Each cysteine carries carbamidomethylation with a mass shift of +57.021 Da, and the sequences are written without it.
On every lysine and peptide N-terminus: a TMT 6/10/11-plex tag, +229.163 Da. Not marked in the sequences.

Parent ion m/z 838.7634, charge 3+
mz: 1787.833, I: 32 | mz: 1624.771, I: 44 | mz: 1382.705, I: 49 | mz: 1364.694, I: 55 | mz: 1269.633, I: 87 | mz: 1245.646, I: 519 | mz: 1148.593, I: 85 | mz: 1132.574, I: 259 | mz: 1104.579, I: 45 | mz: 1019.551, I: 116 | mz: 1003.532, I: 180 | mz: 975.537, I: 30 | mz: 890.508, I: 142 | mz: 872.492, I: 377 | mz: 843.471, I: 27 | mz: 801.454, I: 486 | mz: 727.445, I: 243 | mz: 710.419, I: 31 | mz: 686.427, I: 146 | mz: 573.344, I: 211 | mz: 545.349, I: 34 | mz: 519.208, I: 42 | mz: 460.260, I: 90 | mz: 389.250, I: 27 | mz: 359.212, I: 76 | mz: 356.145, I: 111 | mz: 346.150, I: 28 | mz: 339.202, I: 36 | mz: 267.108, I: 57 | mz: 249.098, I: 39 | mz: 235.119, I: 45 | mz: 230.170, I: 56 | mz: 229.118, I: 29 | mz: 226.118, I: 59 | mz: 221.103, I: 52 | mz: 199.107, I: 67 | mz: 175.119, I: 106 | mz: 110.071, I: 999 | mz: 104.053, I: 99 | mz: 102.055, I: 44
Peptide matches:
1. ETLIDAMEHPEEYPQLTIR [confident]
Modified residues: only the fixed ones; Explained intensity: 97%; Species: Staphylococcus aureus; Precursor neutral mass: 2513.268 Da; Residues the ladder does not order: P14-L16, T17-I18
Peak assignments: 102.055 Imm-E | 104.053 Imm-M | 110.071 Imm-H | 175.119 y1 | 226.118 int. PQ | 229.118 int. ID | 230.170 whole tag | 235.119 int. HP | 249.098 int. EH-H2O | 267.108 int. EH | 339.202 int. PQL | 356.145 int. PEE | 359.212 b1 | 389.250 y3 | 460.260 b2 | 519.208 int. PEEY | 545.349 a3 | 573.344 b3 | 686.427 b4 | 710.419 y6-NH3 | 727.445 y6 | 801.454 b5 | 872.492 b6 | 890.508 y7 | 975.537 a7 | 1003.532 b7 | 1019.551 y8 | 1104.579 a8 | 1132.574 b8 | 1148.593 y9 | 1245.646 y10 | 1269.633 b9 | 1364.694 y11-H2O | 1382.705 y11 | 1624.771 b12 | 1787.833 b13

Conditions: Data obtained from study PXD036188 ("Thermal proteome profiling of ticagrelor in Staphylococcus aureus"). Origin (species): Staphylococcus aureus. Sample details: tmt mix: ticagrelor doses and temperatures (2D thermal proteome profiling). For digestion, trypsin was used. Acquisition instrument: Q Exactive.